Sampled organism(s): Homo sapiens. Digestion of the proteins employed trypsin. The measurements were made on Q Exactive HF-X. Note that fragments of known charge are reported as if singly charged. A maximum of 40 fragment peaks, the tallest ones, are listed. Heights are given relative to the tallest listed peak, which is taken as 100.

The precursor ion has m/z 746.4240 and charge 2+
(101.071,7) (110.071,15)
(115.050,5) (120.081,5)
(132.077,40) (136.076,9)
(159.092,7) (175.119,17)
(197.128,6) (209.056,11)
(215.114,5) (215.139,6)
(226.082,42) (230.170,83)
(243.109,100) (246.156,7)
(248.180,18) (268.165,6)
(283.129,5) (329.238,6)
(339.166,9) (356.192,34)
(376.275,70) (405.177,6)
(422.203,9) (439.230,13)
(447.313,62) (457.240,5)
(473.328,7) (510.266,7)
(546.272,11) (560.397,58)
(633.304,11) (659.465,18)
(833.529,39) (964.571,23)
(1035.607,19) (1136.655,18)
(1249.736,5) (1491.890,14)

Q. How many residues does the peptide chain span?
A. Residues: 12.

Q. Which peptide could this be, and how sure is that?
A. NQLTAMSSVLAK[TMT6plex] [near certain, 99%]

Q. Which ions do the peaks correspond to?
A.
101.07 immonium Q
197.13 internal-LT-H2O
215.11 a2
215.14 internal-LT
226.08 b2-NH3
230.17 whole tag
243.11 b2
339.17 b3-NH3
356.19 b3
376.28 y1
439.23 b4-H2O
447.31 y2
457.24 b4
510.27 b5-H2O
560.40 y3
659.47 y4
833.53 y6
964.57 y7
1035.61 y8
1136.66 y9
1249.74 y10

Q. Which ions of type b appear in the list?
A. b2, b3 and b4.

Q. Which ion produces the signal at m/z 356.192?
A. You are looking at b3 at m/z 356.192, which corresponds to the first 3 residues (NQL), charge 1+.

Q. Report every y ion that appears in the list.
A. y1, y2, y3, y4, y6, y7, y8, y9 and y10.

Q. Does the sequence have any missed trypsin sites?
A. Zero missed sites.